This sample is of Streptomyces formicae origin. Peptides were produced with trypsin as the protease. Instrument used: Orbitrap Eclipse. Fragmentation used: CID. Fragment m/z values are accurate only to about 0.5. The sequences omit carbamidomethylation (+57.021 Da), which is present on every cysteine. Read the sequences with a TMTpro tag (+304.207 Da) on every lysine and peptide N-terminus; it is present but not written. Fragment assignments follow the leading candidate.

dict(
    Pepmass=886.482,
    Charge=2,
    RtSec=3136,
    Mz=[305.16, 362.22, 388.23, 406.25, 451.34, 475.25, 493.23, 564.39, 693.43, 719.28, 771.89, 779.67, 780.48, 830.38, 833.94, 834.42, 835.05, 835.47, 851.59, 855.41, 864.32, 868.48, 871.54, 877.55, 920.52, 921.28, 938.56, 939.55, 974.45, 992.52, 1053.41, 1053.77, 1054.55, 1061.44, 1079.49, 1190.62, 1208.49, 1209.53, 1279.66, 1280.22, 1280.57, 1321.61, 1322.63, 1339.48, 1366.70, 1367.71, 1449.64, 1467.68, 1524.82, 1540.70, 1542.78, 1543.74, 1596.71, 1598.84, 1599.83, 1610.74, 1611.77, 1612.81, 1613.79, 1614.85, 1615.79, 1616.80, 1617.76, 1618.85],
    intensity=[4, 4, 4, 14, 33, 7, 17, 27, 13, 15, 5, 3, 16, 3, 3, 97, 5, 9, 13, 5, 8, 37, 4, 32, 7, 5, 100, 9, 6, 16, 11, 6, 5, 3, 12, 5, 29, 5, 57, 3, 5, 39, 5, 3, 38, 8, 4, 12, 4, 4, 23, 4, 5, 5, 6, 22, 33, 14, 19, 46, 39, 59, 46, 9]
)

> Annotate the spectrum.
b(1) = 406.25, y(1) = 451.34, b(2)-18 = 475.25, b(2) = 493.23, y(2) = 564.39, y(3) = 693.43, b(4) = 719.28, y(4) = 780.48, b(5) = 834.42, y(5) = 851.59, p-18^2 = 877.55, y(6)-18 = 920.52, y(6) = 938.56, y(6)+i = 939.55, b(7)-18 = 974.45, b(7) = 992.52, y(7) = 1053.41, b(8)-18 = 1061.44, b(8) = 1079.49, b(9)-18 = 1190.62, b(9) = 1208.49, b(9)+i = 1209.53, y(9) = 1279.66, b(10) = 1321.61, b(10)+i = 1322.63, y(10) = 1366.70, y(10)+i = 1367.71

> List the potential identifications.
TSPEDSASELK (high)

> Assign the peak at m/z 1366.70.
The ion observed at m/z 1366.70 is y(10). It represents the last 10 residues (SPEDSASELK), charge 1+.

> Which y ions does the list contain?
y1, y2, y3, y4, y5, y6, y7, y9 and y10.

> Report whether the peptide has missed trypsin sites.
None present.